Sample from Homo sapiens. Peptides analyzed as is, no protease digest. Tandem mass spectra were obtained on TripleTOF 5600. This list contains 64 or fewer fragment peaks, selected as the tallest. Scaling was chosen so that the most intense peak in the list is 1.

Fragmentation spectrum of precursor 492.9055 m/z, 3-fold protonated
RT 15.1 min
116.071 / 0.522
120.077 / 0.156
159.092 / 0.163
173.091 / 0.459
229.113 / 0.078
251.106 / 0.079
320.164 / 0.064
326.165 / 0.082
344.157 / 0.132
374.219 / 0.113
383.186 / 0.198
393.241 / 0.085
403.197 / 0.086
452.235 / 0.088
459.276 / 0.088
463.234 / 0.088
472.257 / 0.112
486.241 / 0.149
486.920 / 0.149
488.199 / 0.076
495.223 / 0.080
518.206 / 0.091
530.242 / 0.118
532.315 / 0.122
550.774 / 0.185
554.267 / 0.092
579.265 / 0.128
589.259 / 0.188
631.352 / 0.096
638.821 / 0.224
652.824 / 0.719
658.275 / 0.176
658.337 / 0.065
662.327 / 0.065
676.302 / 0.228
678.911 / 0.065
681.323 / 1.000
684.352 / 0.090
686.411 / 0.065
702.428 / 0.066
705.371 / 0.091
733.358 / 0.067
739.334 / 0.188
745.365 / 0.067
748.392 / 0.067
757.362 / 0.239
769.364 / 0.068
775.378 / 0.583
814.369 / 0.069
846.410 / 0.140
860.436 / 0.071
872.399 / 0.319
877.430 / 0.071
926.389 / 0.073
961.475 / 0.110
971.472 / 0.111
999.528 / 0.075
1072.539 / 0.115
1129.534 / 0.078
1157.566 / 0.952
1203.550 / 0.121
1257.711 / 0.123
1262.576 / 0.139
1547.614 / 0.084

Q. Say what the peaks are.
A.
116.071 y1
159.092 Imm-W
173.091 y2
320.164 y3
486.241 b8 2+
486.920 parent-H2O 3+
488.199 y5-H2O
550.774 b9 2+
579.265 b10 2+
589.259 b4
652.824 b11 2+
658.275 b5-H2O
676.302 b5
681.323 b12 2+
684.352 y7-H2O
757.362 b6-H2O
775.378 b6
872.399 b7
971.472 b8
1157.566 b10

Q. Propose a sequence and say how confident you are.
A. {"WQHHSVPVEGFGP": 0.99}

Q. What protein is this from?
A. HLA class II histocompatibility antigen, DM alpha chain (HLA-DMA, P28067), residues 161 to 173.